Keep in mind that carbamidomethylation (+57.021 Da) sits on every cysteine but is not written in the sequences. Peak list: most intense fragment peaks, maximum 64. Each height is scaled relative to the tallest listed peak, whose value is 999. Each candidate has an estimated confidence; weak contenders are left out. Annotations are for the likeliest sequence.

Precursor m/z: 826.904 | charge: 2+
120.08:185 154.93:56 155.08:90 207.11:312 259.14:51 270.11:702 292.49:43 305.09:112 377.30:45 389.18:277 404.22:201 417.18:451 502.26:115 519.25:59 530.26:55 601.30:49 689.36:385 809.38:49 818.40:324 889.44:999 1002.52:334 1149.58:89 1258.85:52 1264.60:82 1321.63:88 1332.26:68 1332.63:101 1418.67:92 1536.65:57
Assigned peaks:
404.22 y3 +QTR
519.25 y4 +D
689.36 y6 +GL
818.40 y7 +E
889.44 y8 +A
1002.52 y9 +I
1149.58 y10 +F
1264.60 y11 +D
1321.63 y12 +G
1418.67 y13 +P
389.18 b4
259.14 y2-NH3
207.11 a2
155.08 internal PG
270.11 internal PGD
417.18 internal FPGD
530.26 internal PGDFI
601.30 internal PGDFIA
120.08 immonium F
Candidate sequences:
1. SFPGDFIAEGLDQTR (0.99)
Chemical formula: C73H109N19O25
Theoretical neutral mass: 1651.7842 Da
Backbone bonds with an ion: 10 of 14
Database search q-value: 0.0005
Protein: Isoleucine--tRNA ligase, cytoplasmic (SMACR_07812, A0A8S8ZH26)
Organism: Sordaria macrospora

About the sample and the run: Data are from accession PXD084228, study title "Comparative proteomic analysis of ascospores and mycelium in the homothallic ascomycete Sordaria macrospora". The sample material stems from Sordaria macrospora. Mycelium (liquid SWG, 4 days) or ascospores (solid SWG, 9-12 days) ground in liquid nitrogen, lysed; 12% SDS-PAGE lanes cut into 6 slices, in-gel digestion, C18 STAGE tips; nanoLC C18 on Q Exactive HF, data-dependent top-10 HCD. Sample conditions: genotype: wild type; medium: SWG medium. Cleaved with trypsin. Run on Q Exactive HF, fragmented with HCD.